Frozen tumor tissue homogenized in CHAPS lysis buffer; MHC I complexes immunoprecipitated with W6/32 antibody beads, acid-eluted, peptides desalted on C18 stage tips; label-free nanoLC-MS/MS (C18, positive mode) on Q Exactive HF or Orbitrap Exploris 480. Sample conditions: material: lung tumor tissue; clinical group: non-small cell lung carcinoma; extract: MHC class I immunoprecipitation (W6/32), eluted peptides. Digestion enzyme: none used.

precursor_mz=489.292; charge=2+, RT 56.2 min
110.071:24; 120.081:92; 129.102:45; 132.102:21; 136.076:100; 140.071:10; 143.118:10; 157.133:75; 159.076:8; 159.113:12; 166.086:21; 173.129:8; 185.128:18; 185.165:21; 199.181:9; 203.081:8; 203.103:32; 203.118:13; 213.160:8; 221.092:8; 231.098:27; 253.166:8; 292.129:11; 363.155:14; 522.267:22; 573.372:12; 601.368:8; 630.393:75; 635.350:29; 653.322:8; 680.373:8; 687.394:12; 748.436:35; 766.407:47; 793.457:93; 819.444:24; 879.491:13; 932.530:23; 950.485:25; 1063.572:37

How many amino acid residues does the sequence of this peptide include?
It contains 9 residues.

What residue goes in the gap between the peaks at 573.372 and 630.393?
Difference 57.021, in line with glycine (G) (residue mass 57.021).

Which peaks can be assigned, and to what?
132.102 → y1
573.372 → y5
630.393 → y6
793.457 → y7
185.128 → b2
157.133 → a2
292.129 → YGA internal
136.076 → immonium Y

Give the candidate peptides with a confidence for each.
AIYGALRTL
Match probability: 0.99

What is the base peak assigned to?
The ion at m/z 136.076 is immonium Y, corresponding to the immonium ion of tyrosine.

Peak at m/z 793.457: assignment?
Ion: y7. m/z: 793.457. Corresponds to the last 7 residues (YGALRTL), charge 1+.

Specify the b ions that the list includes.
b2.